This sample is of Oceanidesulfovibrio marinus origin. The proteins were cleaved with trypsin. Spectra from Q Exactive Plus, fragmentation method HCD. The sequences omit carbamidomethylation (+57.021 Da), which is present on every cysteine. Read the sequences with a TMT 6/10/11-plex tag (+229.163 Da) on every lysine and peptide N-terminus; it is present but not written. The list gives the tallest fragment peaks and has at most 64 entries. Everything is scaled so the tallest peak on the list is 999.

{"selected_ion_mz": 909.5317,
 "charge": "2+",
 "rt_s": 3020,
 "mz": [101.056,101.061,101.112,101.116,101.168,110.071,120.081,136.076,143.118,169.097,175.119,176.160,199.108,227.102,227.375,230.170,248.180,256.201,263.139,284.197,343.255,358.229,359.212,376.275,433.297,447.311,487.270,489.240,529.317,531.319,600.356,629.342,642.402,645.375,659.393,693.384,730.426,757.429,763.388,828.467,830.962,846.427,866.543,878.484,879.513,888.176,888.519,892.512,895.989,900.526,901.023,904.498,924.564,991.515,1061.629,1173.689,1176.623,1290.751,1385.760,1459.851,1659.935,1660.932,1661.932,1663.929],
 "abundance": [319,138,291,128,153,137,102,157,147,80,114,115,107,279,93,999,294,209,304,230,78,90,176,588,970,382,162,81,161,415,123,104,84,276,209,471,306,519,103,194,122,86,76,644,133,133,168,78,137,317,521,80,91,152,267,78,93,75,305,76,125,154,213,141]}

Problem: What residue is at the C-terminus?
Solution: Lysine (K)

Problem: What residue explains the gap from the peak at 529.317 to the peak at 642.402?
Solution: A gap of 113.085 fits leucine or isoleucine (L/I), residue mass 113.084.

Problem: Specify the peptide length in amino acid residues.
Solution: 12 residues.

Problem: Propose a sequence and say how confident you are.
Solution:
- EGILDFLRPDGK: high, 99%

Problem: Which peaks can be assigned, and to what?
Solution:
120.081: immonium F
230.170: tag ion
284.197: int(GIL)
359.212: b1
376.275: y1
433.297: y2
529.317: b3
531.319: y7++
642.402: b4
645.375: y4
693.384: b10++
730.426: y11++
757.429: b5
900.526: p-H2O++
901.023: p-NH3++
904.498: b6
1061.629: y7
1173.689: b8
1385.760: b10
1459.851: y11

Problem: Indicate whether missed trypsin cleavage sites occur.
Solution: None present.

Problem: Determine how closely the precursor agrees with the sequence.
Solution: Error in ppm: +2.0 (calculated m/z 909.5299).

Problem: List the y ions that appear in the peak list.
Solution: y1, y2, y4, y7 and y11.

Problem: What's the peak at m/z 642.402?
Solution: The identity of the m/z 642.402 peak is b4: the first 4 residues (EGIL), charge 1+.